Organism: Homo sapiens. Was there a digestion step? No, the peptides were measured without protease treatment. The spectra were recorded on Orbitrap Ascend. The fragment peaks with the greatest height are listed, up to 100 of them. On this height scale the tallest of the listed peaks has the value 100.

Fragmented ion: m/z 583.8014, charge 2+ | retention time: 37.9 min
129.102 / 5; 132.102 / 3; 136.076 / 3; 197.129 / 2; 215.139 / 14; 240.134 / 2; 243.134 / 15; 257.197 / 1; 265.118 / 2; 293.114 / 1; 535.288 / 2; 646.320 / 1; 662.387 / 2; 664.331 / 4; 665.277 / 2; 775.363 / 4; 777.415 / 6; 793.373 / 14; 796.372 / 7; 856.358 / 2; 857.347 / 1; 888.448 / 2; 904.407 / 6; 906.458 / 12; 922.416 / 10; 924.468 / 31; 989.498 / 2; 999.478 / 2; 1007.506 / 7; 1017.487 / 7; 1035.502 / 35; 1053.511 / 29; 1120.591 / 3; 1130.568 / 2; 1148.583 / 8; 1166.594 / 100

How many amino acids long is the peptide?
Residue count: 9.

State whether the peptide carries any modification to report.
None to report.

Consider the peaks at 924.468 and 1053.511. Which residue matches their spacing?
Peak-to-peak difference 129.043; matches glutamate (E), residue mass 129.043.

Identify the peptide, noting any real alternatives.
IEKKYDEEL (confident)

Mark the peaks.
p 1166.594
b8 1035.502
y7 924.468
y8 1053.511
b2 243.134
a2 215.139
b7 906.458
b8-H2O 1017.487
a8 1007.506
y6 796.372
b6 777.415
immonium Y 136.076
y1 132.102
b7-H2O 888.448
b5 662.387
internal KKYD 535.288
internal KK 257.197

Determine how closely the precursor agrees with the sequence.
With a calculated m/z of 583.8006, the error comes to +1.4 ppm.

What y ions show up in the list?
y1, y6, y7 and y8.

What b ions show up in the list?
b2, b5, b6, b7 and b8.